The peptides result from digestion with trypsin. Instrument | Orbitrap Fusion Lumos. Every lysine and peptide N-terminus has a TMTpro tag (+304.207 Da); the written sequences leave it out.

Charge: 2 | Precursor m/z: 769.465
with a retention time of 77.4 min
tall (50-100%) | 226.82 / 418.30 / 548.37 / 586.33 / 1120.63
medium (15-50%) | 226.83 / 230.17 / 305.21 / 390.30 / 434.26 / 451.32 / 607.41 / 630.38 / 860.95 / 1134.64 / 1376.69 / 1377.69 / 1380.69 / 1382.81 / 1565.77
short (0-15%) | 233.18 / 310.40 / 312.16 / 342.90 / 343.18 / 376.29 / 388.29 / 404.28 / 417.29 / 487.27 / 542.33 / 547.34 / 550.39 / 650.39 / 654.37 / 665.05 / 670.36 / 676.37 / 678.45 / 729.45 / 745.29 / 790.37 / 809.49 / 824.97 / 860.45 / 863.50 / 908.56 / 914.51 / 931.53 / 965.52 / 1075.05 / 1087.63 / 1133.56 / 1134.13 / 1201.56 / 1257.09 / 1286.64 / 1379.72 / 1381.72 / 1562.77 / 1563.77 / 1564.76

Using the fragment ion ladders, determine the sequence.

The precursor's neutral mass is 1536.915 Da, given m/z 769.465 and charge 2+.

y ladder from the C-terminus, baseline water + proton = 19.018:
y1 451.32: +432.30 = K(+304.21)
y2 550.39: +99.07 = V
y3 607.41: +57.02 = G
y4 678.45: +71.04 = A
y5 809.49: +131.04 = M
y6 908.56: +99.07 = V
y8 1120.63: +212.07 = maybe D + P; order not shown
Remainder from the last y ion to MH+: 417.29 = L/I with the terminal +304.21

b ladder, read from the N-terminal end, beginning with a proton (1.007):
b1 418.30: +417.29 = L/I with the terminal +304.21
b3 630.38: +212.08 = maybe D + P; order not shown
b4 729.45: +99.07 = V
b6 931.53: +202.08 = maybe A + M, or C + V, or T + T; order not shown
b 1087.63: +156.10 = maybe R, or G + V; order not shown
Last b ion to MH+ minus water: 432.28 = K(+304.21)

These steps get as far as L[212.08 Da]VMAGVK, leaving the gaps open. L stands for leucine or isoleucine, which have the same mass.

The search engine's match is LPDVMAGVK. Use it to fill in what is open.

- PD: calculated 212.080, observed 212.08
The whole peptide comes to 1536.919 Da, against 1536.915 measured.

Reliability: 0.99
Ions assigned: 451.32 is y1, 550.39 is y2, 607.41 is y3, 678.45 is y4, 809.49 is y5, 908.56 is y6, 1120.63 is y8, 418.30 is b1, 630.38 is b3, 729.45 is b4, 931.53 is b6, 1087.63 is b8, 390.30 is a1, 312.16 is int. PDV, 305.21 is tag ion